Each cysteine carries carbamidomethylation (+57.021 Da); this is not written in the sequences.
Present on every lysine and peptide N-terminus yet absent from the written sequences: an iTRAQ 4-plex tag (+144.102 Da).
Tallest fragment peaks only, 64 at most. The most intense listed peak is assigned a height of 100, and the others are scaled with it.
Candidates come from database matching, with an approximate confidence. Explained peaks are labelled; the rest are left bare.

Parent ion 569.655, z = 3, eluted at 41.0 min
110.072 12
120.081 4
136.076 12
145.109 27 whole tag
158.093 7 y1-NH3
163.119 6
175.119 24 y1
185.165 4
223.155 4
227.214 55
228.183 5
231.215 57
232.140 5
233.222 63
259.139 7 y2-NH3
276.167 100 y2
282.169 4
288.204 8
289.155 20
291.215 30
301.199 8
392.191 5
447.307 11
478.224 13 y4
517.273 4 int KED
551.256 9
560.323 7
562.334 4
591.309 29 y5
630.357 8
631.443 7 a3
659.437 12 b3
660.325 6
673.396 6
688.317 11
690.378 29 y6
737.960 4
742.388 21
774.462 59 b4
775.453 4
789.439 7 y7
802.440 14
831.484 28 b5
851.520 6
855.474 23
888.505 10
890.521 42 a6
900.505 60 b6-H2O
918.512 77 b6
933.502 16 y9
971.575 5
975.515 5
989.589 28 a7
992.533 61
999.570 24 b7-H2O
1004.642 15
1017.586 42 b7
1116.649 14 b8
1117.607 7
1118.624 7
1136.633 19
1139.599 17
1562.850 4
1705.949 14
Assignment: IKEDGSVVISDTR [very high]
Molecular formula: C67[13C]6H127N19[15N]2O25
Theoretical neutral mass: 1705.9454 Da
Backbone bonds with an ion: 9 of 12
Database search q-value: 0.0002
Measured neutral mass: 1705.943 Da

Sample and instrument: The sample is from Neisseria gonorrhoeae. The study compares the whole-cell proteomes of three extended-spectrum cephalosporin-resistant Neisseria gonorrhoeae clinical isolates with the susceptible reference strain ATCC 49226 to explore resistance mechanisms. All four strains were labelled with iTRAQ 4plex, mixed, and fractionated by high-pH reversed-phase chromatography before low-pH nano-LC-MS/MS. Conditions of this sample: material: cells; medium: GC agar; time: 20 h growth; extract: whole-cell lysate, tryptic peptides; itraq channels: reference strain ATCC 49226 (114) and three cephalosporin-resistant clinical isolates (115, 116, 117). Proteins were cut into peptides with trypsin. Instrument: Q Exactive.